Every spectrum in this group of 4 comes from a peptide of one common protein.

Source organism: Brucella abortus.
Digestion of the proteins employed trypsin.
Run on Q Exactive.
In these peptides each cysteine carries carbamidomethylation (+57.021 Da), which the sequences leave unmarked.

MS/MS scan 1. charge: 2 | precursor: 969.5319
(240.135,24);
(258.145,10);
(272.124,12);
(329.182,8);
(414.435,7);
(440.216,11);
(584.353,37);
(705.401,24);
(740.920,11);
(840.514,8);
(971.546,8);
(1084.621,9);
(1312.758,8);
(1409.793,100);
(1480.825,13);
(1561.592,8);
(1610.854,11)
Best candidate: ASVAEAPVELMQKPLGAAR - 99%
Fragment annotation: 1409.793 = y13, 584.353 = y6, 240.135 = b3-18, 705.401 = y13^2, 1480.825 = y14, 272.124 = internal AEA, 440.216 = b5-18, 740.920 = y14^2, 258.145 = b3, 1084.621 = y10, 840.514 = y8, 329.182 = b4, 971.546 = y9

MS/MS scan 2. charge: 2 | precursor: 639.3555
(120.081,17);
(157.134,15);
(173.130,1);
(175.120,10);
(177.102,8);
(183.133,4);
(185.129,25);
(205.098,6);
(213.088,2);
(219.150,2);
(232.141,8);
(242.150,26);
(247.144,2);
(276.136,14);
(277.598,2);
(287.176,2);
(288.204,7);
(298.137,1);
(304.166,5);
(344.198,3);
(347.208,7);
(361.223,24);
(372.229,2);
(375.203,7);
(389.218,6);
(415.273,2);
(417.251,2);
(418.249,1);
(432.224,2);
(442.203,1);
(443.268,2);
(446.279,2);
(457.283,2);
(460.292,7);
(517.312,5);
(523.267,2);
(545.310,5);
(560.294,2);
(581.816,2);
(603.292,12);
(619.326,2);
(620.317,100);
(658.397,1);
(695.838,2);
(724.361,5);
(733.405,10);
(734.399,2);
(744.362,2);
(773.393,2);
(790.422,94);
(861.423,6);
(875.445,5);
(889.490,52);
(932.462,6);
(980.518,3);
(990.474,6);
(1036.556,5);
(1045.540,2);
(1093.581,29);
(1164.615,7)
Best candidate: LAGFVGIPSFNR - 99%
Fragment annotation: 620.317 = y5, 790.422 = y7, 889.490 = y8, 1093.581 = y10, 242.150 = b3, 185.129 = b2, 361.223 = a4, 120.081 = imm(F), 157.134 = a2, 276.136 = internal AGF, 603.292 = y5-17, 175.120 = y1, 733.405 = y6, 177.102 = internal GF-28, 1164.615 = y11, 375.203 = internal AGFV, 205.098 = internal GF, 389.218 = b4, 304.166 = internal GFV, 517.312 = a6, 1036.556 = y9, 545.310 = b6, 523.267 = y4, 773.393 = y7-17, 219.150 = internal FV-28, 247.144 = internal FV, 417.251 = internal FVGI, 658.397 = b7
Another precursor seems to contribute: DSLNPDETLAHYLTDGR [z=3] - 232.141 = y2, 724.361 = y6, 861.423 = y7, 932.462 = y8, 1045.540 = y9

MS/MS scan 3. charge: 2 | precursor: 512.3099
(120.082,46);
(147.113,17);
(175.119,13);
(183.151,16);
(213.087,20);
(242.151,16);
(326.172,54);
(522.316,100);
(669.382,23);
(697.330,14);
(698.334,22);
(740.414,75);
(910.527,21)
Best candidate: IGIAFPHIR - 99%
Fragment annotation: 522.316 = y4, 740.414 = y6, 120.082 = imm(F), 669.382 = y5, 910.527 = y8, 242.151 = internal GIA, 175.119 = y1

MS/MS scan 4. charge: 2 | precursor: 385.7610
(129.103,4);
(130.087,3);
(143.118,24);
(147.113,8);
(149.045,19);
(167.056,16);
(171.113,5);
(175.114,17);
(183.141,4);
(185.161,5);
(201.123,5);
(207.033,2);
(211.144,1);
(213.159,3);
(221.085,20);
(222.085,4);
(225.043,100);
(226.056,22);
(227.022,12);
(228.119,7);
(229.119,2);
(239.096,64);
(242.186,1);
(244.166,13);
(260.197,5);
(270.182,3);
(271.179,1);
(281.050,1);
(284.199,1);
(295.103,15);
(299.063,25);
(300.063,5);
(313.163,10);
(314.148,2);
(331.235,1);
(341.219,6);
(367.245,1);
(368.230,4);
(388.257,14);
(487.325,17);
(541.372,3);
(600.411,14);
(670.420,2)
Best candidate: GLIVGAIK - 99%
Fragment annotation: 143.118 = a2, 487.325 = y5, 600.411 = y6, 388.257 = y4, 244.166 = y5^2, 147.113 = y1, 341.219 = internal IVGA, 171.113 = b2, 260.197 = y2, 129.103 = y1-18, 270.182 = internal IVG, 130.087 = y1-17, 331.235 = y3, 284.199 = b3, 242.186 = y2-18

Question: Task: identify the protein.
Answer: DNA mismatch repair protein MutL (mutL, Q579M7).

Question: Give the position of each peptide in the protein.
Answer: IGIAFPHIR (175-183), LAGFVGIPSFNR (234-245), GLIVGAIK (317-324), ASVAEAPVELMQKPLGAAR (420-438).

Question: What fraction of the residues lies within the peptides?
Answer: The peptides include 48 of the 623 residues of the protein (8%).